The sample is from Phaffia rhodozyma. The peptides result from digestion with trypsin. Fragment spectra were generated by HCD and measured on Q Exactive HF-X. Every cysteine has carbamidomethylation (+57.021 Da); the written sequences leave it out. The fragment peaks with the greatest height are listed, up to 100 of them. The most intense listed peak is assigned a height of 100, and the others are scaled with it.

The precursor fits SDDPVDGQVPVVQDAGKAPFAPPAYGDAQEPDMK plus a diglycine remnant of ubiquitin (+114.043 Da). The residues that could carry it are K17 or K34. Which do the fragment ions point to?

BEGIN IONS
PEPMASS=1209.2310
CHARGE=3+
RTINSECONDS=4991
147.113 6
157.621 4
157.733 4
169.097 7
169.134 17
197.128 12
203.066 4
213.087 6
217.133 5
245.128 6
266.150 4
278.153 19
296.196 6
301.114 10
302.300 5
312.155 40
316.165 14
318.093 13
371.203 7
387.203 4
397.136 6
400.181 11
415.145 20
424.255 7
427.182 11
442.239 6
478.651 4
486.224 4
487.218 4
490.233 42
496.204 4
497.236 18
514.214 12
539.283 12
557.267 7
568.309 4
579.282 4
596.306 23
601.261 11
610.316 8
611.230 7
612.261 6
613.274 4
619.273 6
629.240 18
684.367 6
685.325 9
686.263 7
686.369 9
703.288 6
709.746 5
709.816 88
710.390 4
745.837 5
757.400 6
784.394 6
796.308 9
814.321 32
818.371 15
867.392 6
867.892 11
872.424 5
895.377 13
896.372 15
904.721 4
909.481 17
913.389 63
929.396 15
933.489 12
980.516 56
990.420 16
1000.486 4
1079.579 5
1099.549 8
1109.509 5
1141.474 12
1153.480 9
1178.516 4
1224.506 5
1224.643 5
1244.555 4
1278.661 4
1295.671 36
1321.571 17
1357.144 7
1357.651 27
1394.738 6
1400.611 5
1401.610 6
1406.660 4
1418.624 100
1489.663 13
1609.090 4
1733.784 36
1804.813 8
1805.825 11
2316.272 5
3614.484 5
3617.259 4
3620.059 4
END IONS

site: K17 | peptide: SDDPVDGQVPVVQDAGK[+114.0429]APFAPPAYGDAQEPDMK. The evidence from y4 at 490.233, y13++ at 709.816 and y13 at 1418.624 fits K17 and not K34.

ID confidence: 99%
Labelled peaks: 147.11 = y1, 169.10 = int(AP), 169.13 = int(PV-CO), 197.13 = int(PV), 203.07 = b2, 213.09 = int(DP), 217.13 = int(PF-CO), 245.13 = int(PF), 266.15 = int(APP), 278.15 = y2, 296.20 = int(VPV), 301.11 = int(DGQ), 312.16 = int(DPV), 316.17 = int(APF), 318.09 = b3, 371.20 = int(AGK[+114.0429]), 387.20 = int(APFA), 397.14 = b4-H2O, 400.18 = int(VDGQ), 415.15 = b4, 424.26 = int(QVPV), 427.18 = int(DDPV), 442.24 = int(AGK[+114.0429]A), 490.23 = y4, 496.20 = b5-H2O, 497.24 = int(PVDGQ), 514.21 = b5, 539.28 = int(PVVQD), 596.31 = int(PVDGQV), 601.26 = y5-H2O, 610.32 = int(PVVQDA), 611.23 = b6-H2O, 619.27 = y5, 629.24 = b6, 686.26 = b7, 709.82 = y13++, 796.31 = b8-H2O, 814.32 = b8, 818.37 = y7, 867.39 = y16++, 867.89 = y16++ isotope, 895.38 = b9-H2O, 896.37 = b9-H2O isotope, 913.39 = b9, 990.42 = y9, 1109.51 = b11, 1153.48 = y10, 1321.57 = y12, 1357.14 = y25++, 1400.61 = y13-H2O, 1401.61 = y13-NH3, 1418.62 = y13, 1489.66 = y14, 1733.78 = y16, 1804.81 = y17, 1805.83 = y17 isotope